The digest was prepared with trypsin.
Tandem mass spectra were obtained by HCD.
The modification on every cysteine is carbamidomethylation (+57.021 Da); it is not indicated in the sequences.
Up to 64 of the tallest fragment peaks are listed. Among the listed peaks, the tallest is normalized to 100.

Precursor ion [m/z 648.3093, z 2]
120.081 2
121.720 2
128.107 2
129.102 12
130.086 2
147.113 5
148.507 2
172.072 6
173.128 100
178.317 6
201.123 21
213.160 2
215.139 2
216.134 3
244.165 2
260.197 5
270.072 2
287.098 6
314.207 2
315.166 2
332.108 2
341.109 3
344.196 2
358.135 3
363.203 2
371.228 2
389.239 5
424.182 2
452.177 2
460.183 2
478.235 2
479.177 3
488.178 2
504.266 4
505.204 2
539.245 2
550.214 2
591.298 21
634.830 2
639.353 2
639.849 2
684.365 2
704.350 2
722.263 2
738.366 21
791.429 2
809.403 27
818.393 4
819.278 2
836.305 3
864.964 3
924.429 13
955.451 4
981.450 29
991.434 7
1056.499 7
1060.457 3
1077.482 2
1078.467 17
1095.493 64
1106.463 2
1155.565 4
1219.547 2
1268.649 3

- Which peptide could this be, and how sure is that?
  SINGDAFSDEIK, almost certain

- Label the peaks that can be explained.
  a2+ (173.128), y10+ (1095.493), y9+ (981.450), y7+ (809.403), b2+ (201.123), y6+ (738.366), y5+ (591.298), y10-NH3+ (1078.467), y8+ (924.429), y1-H2O+ (129.102), internal NGD (287.098), internal NG (172.072), y2+ (260.197), y1+ (147.113), y3+ (389.239), y4+ (504.266), internal NGDA (358.135), internal FSDE (479.177), b3+ (315.166), y10-H2O+ (1077.482), imm(F) (120.081), y3-H2O+ (371.228), y1-NH3+ (130.086), y10-H2O++ (539.245), internal SDE (332.108)